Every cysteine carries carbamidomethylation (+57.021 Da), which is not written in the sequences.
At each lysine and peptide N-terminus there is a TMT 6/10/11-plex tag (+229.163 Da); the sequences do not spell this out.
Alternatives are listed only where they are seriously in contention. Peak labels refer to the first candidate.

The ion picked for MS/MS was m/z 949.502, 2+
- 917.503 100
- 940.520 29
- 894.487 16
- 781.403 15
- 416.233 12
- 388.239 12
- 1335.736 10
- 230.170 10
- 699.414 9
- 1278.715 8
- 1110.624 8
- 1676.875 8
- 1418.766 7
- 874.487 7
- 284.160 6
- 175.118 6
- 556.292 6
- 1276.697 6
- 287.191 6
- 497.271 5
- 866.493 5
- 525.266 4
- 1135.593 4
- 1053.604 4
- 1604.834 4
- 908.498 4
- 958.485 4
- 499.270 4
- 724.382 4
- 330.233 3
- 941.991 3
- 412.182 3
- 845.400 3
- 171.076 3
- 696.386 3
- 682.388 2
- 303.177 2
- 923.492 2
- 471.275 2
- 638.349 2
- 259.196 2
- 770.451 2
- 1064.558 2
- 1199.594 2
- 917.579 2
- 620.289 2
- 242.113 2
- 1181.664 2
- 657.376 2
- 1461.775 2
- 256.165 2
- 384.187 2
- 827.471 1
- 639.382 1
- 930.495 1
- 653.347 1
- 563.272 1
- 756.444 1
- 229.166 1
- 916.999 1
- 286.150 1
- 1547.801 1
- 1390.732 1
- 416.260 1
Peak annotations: 175.118 -> y1 +R | 303.177 -> y3 +GA | 416.260 -> y4 +I | 699.414 -> y7 +P[Oxidation]GL | 770.451 -> y8 +A | 827.471 -> y9 +G | 940.520 -> y10 +P[Oxidation] | 1053.604 -> y11 +I | 1110.624 -> y12 +G | 1181.664 -> y13 +A | 1278.715 -> y14 +P | 1335.736 -> y15 +G | 287.191 -> b1 +G | 416.233 -> b2 +E | 563.272 -> b3 +M[Oxidation] | 620.289 -> b4 +G | 845.400 -> b7 +PAG | 958.485 -> b8 +I | 1199.594 -> b11 +P[Oxidation]GA | 286.150 -> y3-NH3 | 682.388 -> y7-NH3 | 923.492 -> y10-NH3 | 1418.766 -> y16-CH4SO | 499.270 -> b3-CH4SO | 556.292 -> b4-CH4SO | 653.347 -> b5-CH4SO | 724.382 -> b6-CH4SO | 781.403 -> b7-CH4SO | 894.487 -> b8-CH4SO | 1064.558 -> b10-CH4SO | 1135.593 -> b11-CH4SO | 259.196 -> a1 | 388.239 -> a2 | 930.495 -> a8 | 917.503 -> precursor-CH4SO++ | 242.113 -> int(P[Oxidation]GA) | 284.160 -> int(GIP[Oxidation]) | 412.182 -> int(P[Oxidation]GAP[Oxidation]G) | 525.266 -> int(P[Oxidation]GAP[Oxidation]GL) | 230.170 -> intact tag
Sequence: GEM[Oxidation]GPAGIP[Oxidation]GAP[Oxidation]GLIGAR (0.75) / none of these (0.25)
Neutral mass: 1896.989 Da

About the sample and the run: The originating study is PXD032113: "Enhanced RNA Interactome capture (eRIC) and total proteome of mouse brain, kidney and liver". Sample: Mus musculus. Organ cryosections UV-crosslinked (254 nm) or not, lysed, poly(A) RNPs captured on LNA2.T beads and RNase-eluted; SP3 digestion, TMT10plex labelling, high-pH fractionation; nano-LC C18 on Orbitrap Fusion Lumos, positive DDA. Sample conditions: strain: C57BL/6J; genotype: wild type. The protein sample was treated with trypsin for digestion. For these measurements the instrument was Orbitrap Fusion Lumos.